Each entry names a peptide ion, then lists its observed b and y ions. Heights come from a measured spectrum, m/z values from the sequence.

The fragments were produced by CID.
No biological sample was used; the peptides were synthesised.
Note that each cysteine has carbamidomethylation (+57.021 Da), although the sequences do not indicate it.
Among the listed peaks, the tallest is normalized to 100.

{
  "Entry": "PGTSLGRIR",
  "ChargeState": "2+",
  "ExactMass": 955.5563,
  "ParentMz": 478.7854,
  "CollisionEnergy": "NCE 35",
  "peak_mz": [155.081, 175.119, 251.166, 256.129, 288.203, 307.708, 335.188, 343.161, 351.224, 391.730, 401.748, 430.259, 444.304, 456.245, 501.326, 513.267, 614.410, 669.368, 701.442, 782.452, 802.489, 859.511],
  "rel": [25, 84, 3, 35, 31, 10, 7, 16, 22, 19, 53, 52, 19, 25, 55, 2, 30, 74, 25, 100, 16, 20],
  "annotation": ["b2", "y1", "y4^2+", "b3", "y2", "y5^2+", "b7^2+", "b4", "y6^2+", "b8^2+", "y7^2+", "y8^2+", "y3", "b5", "y4", "b6", "y5", "b7", "y6", "b8", "y7", "y8"]
}

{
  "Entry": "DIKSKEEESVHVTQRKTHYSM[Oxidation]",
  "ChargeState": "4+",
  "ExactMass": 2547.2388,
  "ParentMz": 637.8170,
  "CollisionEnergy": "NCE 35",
  "peak_mz": [179.110, 229.118, 234.466, 253.085, 261.455, 277.107, 351.195, 356.175, 357.213, 382.528, 389.857, 391.679, 416.149, 428.214, 444.245, 461.237, 468.566, 469.729, 480.238, 523.754, 530.600, 533.759, 553.208, 572.340, 573.288, 573.614, 584.282, 589.639, 616.628, 632.338, 641.817, 654.255, 659.643, 691.352, 701.383, 702.341, 702.346, 711.706, 731.352, 751.880, 774.050, 782.350, 795.072, 795.396, 805.905, 811.745, 830.425, 859.918, 883.955, 924.439, 938.451, 948.003, 959.468, 988.960, 998.527, 1046.500, 1053.008, 1066.510, 1067.056, 1096.524, 1145.568, 1148.588, 1167.557, 1192.104, 1266.626, 1282.627, 1403.685],
  "rel": [1, 2, 1, 5, 1, 1, 1, 1, 2, 1, 1, 1, 6, 1, 2, 1, 16, 1, 1, 1, 10, 2, 4, 9, 13, 13, 14, 5, 24, 1, 2, 8, 2, 5, 2, 34, 34, 19, 100, 13, 87, 3, 32, 32, 2, 2, 5, 9, 1, 7, 1, 1, 3, 12, 1, 1, 1, 1, 1, 2, 2, 1, 1, 1, 1, 1, 1],
  "annotation": ["b3^2+", "b2", "b6^3+", "y2", "y6^3+", "y4^2+", "b6^2+", "y8^3+", "b3", "b10^3+", "y9^3+", "y6^2+", "y3", "b11^3+", "b4", "b12^3+", "y11^3+", "y7^2+", "b8^2+", "b9^2+", "y13^3+", "y8^2+", "y4", "b5", "b10^2+", "y14^3+", "y9^2+", "b15^3+", "y15^3+", "b16^3+", "b11^2+", "y5", "y16^3+", "b12^2+", "b6", "y17^3+", "y11^2+", "b18^3+", "y18^3+", "y12^2+", "y19^3+", "y6", "b20^3+", "y13^2+", "b14^2+", "y20^3+", "b7", "y14^2+", "b15^2+", "y15^2+", "y7", "b16^2+", "b8", "y16^2+", "b17^2+", "b9", "y17^2+", "y8", "b18^2+", "y18^2+", "b10", "b19^2+", "y9", "b20^2+", "y10", "b11", "y11"]
}

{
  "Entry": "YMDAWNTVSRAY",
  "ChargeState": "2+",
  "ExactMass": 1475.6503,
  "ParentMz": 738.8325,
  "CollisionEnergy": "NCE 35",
  "peak_mz": [253.118, 295.111, 348.687, 409.219, 410.138, 481.175, 496.251, 498.749, 534.267, 591.781, 595.320, 612.777, 648.296, 657.301, 667.254, 696.367, 781.297, 810.410, 882.345, 981.413, 996.490, 1067.527, 1068.446, 1182.554, 1224.547, 1295.584, 1313.594],
  "rel": [7, 8, 1, 20, 22, 12, 60, 1, 1, 3, 36, 57, 100, 4, 21, 24, 8, 54, 6, 13, 33, 13, 9, 35, 21, 7, 1],
  "annotation": ["y2", "b2", "y6^2+", "y3", "b3", "b4", "y4", "y8^2+", "y9^2+", "y10^2+", "y5", "b10^2+", "b11^2+", "y11^2+", "b5", "y6", "b6", "y7", "b7", "b8", "y8", "y9", "b9", "y10", "b10", "b11", "y11"]
}

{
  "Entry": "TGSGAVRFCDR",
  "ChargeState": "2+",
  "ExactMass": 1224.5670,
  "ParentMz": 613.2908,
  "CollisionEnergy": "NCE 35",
  "peak_mz": [175.119, 246.108, 290.146, 303.130, 315.172, 374.167, 377.177, 426.711, 450.177, 462.229, 473.235, 490.740, 526.235, 534.256, 562.767, 597.245, 629.337, 753.346, 776.405, 852.414, 923.452, 936.436, 980.473, 1051.463, 1067.505],
  "rel": [12, 2, 3, 1, 1, 4, 1, 1, 6, 3, 4, 5, 3, 5, 6, 25, 10, 3, 4, 1, 1, 5, 1, 100, 1],
  "annotation": ["y1", "b3", "y2", "b4", "b7^2+", "b5", "y5^2+", "y6^2+", "y3", "y7^2+", "b6", "y8^2+", "b10^2+", "y9^2+", "y10^2+", "y4", "b7", "y5", "b8", "y6", "y7", "b9", "y8", "b10", "y9"]
}

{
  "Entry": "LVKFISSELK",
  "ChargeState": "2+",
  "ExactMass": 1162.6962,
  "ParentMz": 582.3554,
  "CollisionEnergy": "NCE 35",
  "peak_mz": [213.160, 260.197, 341.255, 388.239, 389.239, 412.232, 476.271, 476.279, 488.323, 509.303, 525.813, 563.304, 601.407, 676.388, 688.439, 775.471, 823.456, 904.514, 951.551, 1017.598, 1050.619],
  "rel": [3, 13, 3, 1, 2, 1, 100, 100, 16, 1, 13, 16, 6, 29, 3, 1, 70, 17, 29, 8, 1],
  "annotation": ["b2", "y2", "b3", "b7^2+", "y3", "y7^2+", "y4", "y8^2+", "b4", "b9^2+", "y9^2+", "y5", "b5", "y6", "b6", "b7", "y7", "b8", "y8", "b9", "y9"]
}

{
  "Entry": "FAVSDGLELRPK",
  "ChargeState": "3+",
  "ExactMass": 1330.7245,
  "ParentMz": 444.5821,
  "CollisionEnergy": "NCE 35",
  "peak_mz": [147.113, 219.113, 244.166, 257.179, 318.181, 321.700, 378.242, 400.267, 405.213, 406.753, 507.783, 513.351, 520.240, 544.790, 557.317, 577.262, 592.835, 593.317, 642.393, 690.346, 755.477, 812.499, 819.388, 927.526, 932.472, 1014.558, 1088.573],
  "rel": [1, 88, 5, 4, 11, 3, 1, 4, 2, 30, 100, 10, 3, 2, 5, 4, 82, 84, 8, 2, 1, 2, 1, 1, 1, 1, 1],
  "annotation": ["y1", "b2", "y2", "y4^2+", "b3", "y5^2+", "y6^2+", "y3", "b4", "y7^2+", "y9^2+", "y4", "b5", "b10^2+", "y10^2+", "b6", "y11^2+", "b11^2+", "y5", "b7", "y6", "y7", "b8", "y8", "b9", "y9", "b10"]
}

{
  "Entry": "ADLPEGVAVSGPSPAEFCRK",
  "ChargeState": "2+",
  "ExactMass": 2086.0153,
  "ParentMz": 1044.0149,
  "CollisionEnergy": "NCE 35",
  "peak_mz": [303.214, 397.208, 463.245, 526.251, 574.779, 583.272, 610.313, 618.296, 667.830, 682.341, 703.348, 739.356, 752.882, 753.378, 781.393, 810.393, 845.914, 852.446, 894.441, 907.445, 939.478, 950.983, 970.962, 994.477, 996.500, 1091.530, 1093.552, 1148.552, 1180.584, 1235.584, 1277.637, 1334.652, 1348.674, 1405.689, 1477.717, 1504.758, 1561.779, 1624.785, 1690.822, 1784.816, 1787.875],
  "rel": [1, 1, 1, 1, 1, 1, 6, 1, 1, 2, 2, 3, 1, 3, 12, 2, 1, 4, 31, 8, 3, 100, 1, 1, 2, 10, 1, 18, 1, 33, 2, 11, 1, 18, 2, 2, 3, 1, 1, 1, 1],
  "annotation": ["y2", "b4", "y3", "b5", "y10^2+", "b6", "y4", "y11^2+", "y12^2+", "b7", "y13^2+", "y5", "y14^2+", "b8", "y15^2+", "y6", "y16^2+", "b9", "y17^2+", "y7", "b10", "y18^2+", "b19^2+", "y8", "b11", "y9", "b12", "y10", "b13", "y11", "b14", "y12", "b15", "y13", "b16", "y14", "y15", "b17", "y16", "b18", "y17"]
}

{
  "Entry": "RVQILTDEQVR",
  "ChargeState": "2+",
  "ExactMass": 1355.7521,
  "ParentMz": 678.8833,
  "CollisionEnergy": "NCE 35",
  "peak_mz": [256.177, 274.187, 323.661, 356.229, 374.185, 384.235, 402.246, 413.743, 478.264, 497.319, 531.289, 542.293, 551.299, 591.828, 610.404, 646.315, 711.451, 747.363, 826.478, 860.447, 955.521, 973.531, 1083.579, 1101.590, 1182.648, 1200.658],
  "rel": [1, 1, 1, 1, 1, 6, 15, 1, 1, 4, 100, 1, 1, 1, 10, 5, 6, 3, 97, 5, 16, 3, 11, 4, 9, 7],
  "annotation": ["b2", "y2", "y5^2+", "b6^2+", "y6^2+", "b3", "y3", "b7^2+", "b8^2+", "b4", "y4", "b9^2+", "y9^2+", "b10^2+", "b5", "y5", "b6", "y6", "b7", "y7", "b8", "y8", "b9", "y9", "b10", "y10"]
}